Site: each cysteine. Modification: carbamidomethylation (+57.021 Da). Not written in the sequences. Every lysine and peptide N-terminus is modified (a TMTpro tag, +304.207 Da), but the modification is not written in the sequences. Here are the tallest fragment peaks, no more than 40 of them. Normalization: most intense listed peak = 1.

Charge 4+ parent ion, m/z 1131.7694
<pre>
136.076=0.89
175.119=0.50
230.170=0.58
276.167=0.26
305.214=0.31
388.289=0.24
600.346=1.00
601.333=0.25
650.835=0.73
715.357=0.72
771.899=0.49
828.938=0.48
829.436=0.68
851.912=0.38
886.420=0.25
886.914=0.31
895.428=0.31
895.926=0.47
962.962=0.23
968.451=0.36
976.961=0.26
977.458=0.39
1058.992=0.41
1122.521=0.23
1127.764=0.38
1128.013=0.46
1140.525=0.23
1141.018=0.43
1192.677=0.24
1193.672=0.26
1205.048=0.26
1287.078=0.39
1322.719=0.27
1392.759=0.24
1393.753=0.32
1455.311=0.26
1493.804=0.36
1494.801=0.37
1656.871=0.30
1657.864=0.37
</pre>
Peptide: KCQCDELCSYYQSCCTDYTAECKPQVTR via the M+1 peak
Estimated confidence: about even, 55%
Also possible: KCQCDELCSYYQ(deam)SCCTDYTAECKPQVTR (less likely, 20%)
Ions assigned for the first candidate:
136.076 imm(Y)
175.119 y1+
276.167 y2+
305.214 intact tag
600.346 y5+
650.835 b5++
715.357 b6++
771.899 b7++
828.938 y11++
829.436 y11++ iso1
851.912 b8++
886.420 b9-H2O++
886.914 b9-NH3++
895.428 b9++
895.926 b9++ iso1
968.451 b10-NH3++
976.961 b10++
977.458 b10++ iso1
1122.521 b12++
1140.525 y16++
1141.018 y16++ iso1
1192.677 y7+
1193.672 y7+ iso1
1392.759 y9+
1393.753 y9+ iso1
1493.804 y10+
1494.801 y10+ iso1
1656.871 y11+
1657.864 y11+ iso1

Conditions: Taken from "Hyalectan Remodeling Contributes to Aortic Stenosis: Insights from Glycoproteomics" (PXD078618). Species sampled: Homo sapiens. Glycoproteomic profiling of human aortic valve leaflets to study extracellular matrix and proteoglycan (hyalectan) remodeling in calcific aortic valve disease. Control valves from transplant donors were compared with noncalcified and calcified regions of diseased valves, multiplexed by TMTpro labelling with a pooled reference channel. Guanidine HCl extracts of valve leaflets; reduction, alkylation, trypsin/LysC digestion, C18 cleanup, TMTpro 16plex labelling, HILIC-Z glycopeptide enrichment into 16 fractions; nanoLC C18 on Orbitrap Ascend with HCD-alt-EThcD. Sample conditions: material: aortic valve leaflet; extract: guanidine HCl extract, glycopeptide enriched (HILIC-Z); multiplexed groups: control valve, noncalcified and calcified regions of diseased valve, pooled reference. Proteins were subjected to digestion with trypsin. The measurements used Orbitrap Ascend as the mass spectrometer and HCD for fragmentation.